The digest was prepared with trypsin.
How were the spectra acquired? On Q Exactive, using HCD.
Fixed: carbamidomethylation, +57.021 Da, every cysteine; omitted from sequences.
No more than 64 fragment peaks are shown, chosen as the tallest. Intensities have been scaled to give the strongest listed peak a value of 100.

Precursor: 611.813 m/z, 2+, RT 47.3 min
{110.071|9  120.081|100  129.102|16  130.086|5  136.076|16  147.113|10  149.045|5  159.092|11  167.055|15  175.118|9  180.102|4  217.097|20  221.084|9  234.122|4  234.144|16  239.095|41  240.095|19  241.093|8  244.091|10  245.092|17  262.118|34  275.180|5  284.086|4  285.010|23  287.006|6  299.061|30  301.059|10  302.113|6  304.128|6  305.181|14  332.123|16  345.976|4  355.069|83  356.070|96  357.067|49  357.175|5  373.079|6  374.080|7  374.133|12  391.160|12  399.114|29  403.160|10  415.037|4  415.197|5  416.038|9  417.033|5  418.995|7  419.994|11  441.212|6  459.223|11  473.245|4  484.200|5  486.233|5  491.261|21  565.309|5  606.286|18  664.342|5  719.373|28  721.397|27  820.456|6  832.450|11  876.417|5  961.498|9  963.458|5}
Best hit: FNELIDWASK [probable]
Mods: none | Monoisotopic mass: 1221.6030 Da | Intensity explained: 34% | Order not fixed by the main ion series: F1-N2
Assigned peaks: 120.081: immonium F; 129.102: y1-H2O; 130.086: y1-NH3; 147.113: y1; 159.092: immonium W; 234.122: a2; 234.144: y2; 245.092: b2-NH3; 262.118: b2; 305.181: y3; 357.175: internal-NEL; 374.133: b3-NH3; 391.160: b3; 415.197: internal-IDW; 486.233: b4-H2O; 491.261: y4; 606.286: y5; 719.373: y6; 832.450: y7; 961.498: y8